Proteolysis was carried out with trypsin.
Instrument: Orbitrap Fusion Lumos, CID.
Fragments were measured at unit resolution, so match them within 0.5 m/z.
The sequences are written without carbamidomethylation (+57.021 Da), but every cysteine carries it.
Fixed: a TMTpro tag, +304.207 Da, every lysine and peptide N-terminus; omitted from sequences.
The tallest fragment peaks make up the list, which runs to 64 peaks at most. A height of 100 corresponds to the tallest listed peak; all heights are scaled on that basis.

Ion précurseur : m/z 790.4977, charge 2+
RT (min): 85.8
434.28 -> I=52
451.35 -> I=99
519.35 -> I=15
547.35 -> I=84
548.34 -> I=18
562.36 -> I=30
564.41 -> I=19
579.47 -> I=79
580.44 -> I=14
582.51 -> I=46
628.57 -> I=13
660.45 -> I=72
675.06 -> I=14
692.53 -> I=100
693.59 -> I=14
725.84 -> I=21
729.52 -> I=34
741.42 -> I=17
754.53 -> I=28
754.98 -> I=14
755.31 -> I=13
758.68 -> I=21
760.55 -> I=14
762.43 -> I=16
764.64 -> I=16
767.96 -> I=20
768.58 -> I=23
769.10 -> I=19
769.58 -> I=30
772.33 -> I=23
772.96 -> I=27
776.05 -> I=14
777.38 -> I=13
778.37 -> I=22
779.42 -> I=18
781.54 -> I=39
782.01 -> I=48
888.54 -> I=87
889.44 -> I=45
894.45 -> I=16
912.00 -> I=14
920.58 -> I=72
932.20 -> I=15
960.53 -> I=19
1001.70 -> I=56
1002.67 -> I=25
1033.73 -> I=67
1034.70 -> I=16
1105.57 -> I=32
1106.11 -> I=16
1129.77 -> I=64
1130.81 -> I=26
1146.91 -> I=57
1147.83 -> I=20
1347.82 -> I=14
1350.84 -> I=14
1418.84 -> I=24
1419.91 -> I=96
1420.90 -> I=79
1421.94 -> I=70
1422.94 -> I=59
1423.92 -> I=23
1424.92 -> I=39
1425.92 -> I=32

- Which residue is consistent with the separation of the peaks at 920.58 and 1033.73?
  Taking the difference yields 113.15, in agreement with leucine or isoleucine (L/I), residue mass 113.08.

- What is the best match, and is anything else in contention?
  EIIEVLQK
Match probability: 95%

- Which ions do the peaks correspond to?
  692.53 [y3], 451.35 [y1], 888.54 [b5], 547.35 [b2], 579.47 [y2], 920.58 [y5], 660.45 [b3], 1033.73 [y6], 1129.77 [b7], 1146.91 [y7], 1001.70 [b6], 434.28 [b1], 889.44 [b5 13C], 781.54 [p-H2O++], 562.36 [y2-NH3], 1130.81 [b7 13C], 1002.67 [b6 13C], 1147.83 [y7 13C], 548.34 [b2 13C], 1034.70 [y6 13C], 519.35 [a2], 580.44 [y2 13C], 693.59 [y3 13C]

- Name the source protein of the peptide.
  Pumilio homolog 3 (PUM3, Q15397), residues 457 to 464.

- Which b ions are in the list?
  b1, b2, b3, b5, b6 and b7.

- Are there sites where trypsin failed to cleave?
  Missed cleavages: none.